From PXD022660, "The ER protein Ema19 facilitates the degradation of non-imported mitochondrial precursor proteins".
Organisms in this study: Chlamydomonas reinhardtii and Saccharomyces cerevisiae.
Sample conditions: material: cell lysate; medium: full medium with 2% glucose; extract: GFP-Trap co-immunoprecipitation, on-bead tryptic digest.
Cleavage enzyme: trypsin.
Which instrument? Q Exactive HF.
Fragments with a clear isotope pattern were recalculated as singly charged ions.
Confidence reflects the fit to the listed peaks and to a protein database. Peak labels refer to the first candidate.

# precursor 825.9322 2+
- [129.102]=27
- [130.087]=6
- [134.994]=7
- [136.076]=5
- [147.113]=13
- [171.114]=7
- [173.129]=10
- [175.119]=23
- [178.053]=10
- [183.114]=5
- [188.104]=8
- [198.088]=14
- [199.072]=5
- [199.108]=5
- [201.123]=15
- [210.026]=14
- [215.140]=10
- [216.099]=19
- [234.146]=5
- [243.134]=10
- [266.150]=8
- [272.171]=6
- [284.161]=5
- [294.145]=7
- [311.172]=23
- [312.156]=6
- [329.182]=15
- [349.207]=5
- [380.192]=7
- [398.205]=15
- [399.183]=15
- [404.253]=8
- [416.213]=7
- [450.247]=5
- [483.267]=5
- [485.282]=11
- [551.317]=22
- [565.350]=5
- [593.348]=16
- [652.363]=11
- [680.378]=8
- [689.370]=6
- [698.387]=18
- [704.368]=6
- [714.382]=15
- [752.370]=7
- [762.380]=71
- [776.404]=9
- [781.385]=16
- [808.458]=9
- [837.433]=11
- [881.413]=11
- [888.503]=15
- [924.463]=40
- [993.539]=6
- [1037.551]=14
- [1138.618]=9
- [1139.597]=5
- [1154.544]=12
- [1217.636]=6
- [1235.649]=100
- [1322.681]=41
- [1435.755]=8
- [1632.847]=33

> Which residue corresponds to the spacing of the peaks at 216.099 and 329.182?
The gap is 113.083, which matches leucine or isoleucine (L/I), residue mass 113.084.

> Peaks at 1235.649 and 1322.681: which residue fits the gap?
Gap of 87.032 observed, consistent with residue mass 87.032 for serine (S).

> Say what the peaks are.
y1 147.113, y3 349.207, y8 837.433, y9 924.463, y10 1037.551, y12 1235.649, y13 1322.681, y14 1435.755, b2 216.099, b3 329.182, b4 416.213, y1-H2O 129.102, y1-NH3 130.087, y12-H2O 1217.636, b2-H2O 198.088, b2-NH3 199.072, b3-H2O 311.172, b3-NH3 312.156, b4-H2O 398.205, b4-NH3 399.183, a2 188.104, internal PT-CO 171.114, internal SI-CO 173.129, internal SI-H2O 183.114, internal PT 199.108, internal SI 201.123, internal TL 215.140

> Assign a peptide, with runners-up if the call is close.
QSISPTLSNATTTTTK, 99%

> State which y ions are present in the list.
y1, y3, y8, y9, y10, y12, y13 and y14.